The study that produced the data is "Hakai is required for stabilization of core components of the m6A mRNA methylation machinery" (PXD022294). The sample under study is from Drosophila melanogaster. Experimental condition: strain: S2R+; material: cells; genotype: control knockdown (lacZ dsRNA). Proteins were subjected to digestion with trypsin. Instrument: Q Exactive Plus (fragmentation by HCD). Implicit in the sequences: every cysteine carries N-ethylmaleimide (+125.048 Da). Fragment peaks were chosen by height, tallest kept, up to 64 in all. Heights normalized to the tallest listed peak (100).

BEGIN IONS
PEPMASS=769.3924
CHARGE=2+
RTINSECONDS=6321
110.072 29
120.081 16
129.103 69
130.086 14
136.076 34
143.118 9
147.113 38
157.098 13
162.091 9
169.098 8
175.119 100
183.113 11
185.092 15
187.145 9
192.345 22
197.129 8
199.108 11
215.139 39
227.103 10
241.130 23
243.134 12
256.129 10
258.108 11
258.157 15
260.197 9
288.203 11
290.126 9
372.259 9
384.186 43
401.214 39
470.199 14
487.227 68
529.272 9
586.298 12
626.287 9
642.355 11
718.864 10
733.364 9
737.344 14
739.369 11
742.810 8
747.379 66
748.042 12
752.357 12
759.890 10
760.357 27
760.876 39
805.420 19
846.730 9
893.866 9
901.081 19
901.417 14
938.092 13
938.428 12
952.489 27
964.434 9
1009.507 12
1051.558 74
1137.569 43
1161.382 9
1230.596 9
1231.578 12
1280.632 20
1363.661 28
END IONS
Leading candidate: TRNDVFYLQPER
Est. probability: 99%
PTMs: none
Molecular formula: C68H104N20O21
Calculated mass: 1536.7685 Da
Bonds covered: 9 of 11
Neutral mass: 1536.770 Da
Stretches of unproven order: N3-D4, P10-E11
Fragment matches: 175.119: y1 | 401.214: y3 | 529.272: y4 | 642.355: y5 | 805.420: y6 | 952.489: y7 | 1051.558: y8 | 1280.632: y10 | 718.864: y11 2+ | 258.157: b2 | 487.227: b4 | 586.298: b5 | 733.364: b6 | 1009.507: b8 | 1137.569: b9 | 1363.661: b11 | 384.186: y3-NH3 | 241.130: b2-NH3 | 470.199: b4-NH3 | 760.876: precursor-NH3 2+ | 199.108: internal-PE-CO | 227.103: internal-PE | 120.081: imm. F | 136.076: imm. Y